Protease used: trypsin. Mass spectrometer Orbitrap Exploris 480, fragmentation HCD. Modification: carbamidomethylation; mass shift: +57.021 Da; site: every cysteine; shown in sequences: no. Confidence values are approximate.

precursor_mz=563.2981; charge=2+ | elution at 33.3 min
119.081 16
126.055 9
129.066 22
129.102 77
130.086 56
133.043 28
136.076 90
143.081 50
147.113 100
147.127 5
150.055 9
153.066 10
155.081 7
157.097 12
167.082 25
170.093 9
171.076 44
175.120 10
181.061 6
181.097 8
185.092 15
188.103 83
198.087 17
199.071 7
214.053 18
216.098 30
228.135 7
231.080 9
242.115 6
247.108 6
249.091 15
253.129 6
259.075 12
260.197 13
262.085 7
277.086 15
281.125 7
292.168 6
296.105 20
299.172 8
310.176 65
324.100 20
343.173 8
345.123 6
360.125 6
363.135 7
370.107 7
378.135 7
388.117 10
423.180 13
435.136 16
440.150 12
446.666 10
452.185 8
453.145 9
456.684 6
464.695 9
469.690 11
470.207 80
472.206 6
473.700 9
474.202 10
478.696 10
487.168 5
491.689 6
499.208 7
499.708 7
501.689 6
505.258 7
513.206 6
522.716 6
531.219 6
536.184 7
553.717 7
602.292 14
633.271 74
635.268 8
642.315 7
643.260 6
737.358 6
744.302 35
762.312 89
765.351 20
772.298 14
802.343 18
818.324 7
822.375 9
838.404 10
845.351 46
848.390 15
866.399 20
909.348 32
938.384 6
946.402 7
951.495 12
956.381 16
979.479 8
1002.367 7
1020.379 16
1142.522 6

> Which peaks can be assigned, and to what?
147.113 y1 | 260.197 y2 | 343.173 b3 | 602.292 b6 | 765.351 b7 | 866.399 b8 | 979.479 b9 | 129.102 y1-H2O | 130.086 y1-NH3 | 242.115 b5-H2O^2 | 848.390 b8-H2O | 737.358 a7 | 838.404 a8 | 951.495 a9 | 136.076 immonium Y

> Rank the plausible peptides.
RADTGTYTLK, near certain, 98%
Probable second peptide in the scan: NTM[+15.9949]EYCYK (2+, m/z 562.72): 216.098 b2 | 310.176 y2 | 363.135 b3 | 470.207 y3 | 633.271 y4 | 762.312 y5 | 909.348 y6